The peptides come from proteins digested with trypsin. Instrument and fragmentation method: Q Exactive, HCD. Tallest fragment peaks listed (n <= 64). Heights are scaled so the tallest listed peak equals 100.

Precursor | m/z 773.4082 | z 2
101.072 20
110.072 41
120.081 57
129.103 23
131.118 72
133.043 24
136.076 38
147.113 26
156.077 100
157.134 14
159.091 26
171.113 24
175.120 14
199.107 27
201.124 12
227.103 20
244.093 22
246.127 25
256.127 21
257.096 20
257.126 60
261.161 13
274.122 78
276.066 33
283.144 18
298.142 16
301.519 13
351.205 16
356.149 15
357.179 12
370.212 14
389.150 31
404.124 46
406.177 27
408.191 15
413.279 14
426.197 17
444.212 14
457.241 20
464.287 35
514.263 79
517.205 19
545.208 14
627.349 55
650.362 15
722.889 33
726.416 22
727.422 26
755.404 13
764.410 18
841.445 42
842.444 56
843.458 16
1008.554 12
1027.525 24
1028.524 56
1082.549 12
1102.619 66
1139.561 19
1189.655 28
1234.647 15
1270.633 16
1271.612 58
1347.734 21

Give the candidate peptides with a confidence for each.
TPGTSPELLADIGFK (very strong)

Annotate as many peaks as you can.
147.113,y1
351.205,y3
464.287,y4
650.362,y6
1102.619,y10
1189.655,y11
1347.734,y13
722.889,y14^2
199.107,b2
256.127,b3
357.179,b4
444.212,b5
1082.549,b11
129.103,y1-18
426.197,b5-18
1234.647,b13-18
171.113,a2
764.410,parent-18^2
120.081,immonium F

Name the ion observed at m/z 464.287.
The peak at m/z 464.287 comes from y4, that is, the last 4 residues (IGFK), charge 1+.

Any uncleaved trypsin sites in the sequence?
The peptide contains none.

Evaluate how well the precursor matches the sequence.
Expected m/z 773.4116; deviation -4.4 ppm.

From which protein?
WD repeat-containing protein 76 (WDR76, A0A8V0YP32, Gallus gallus), residues 389 to 403.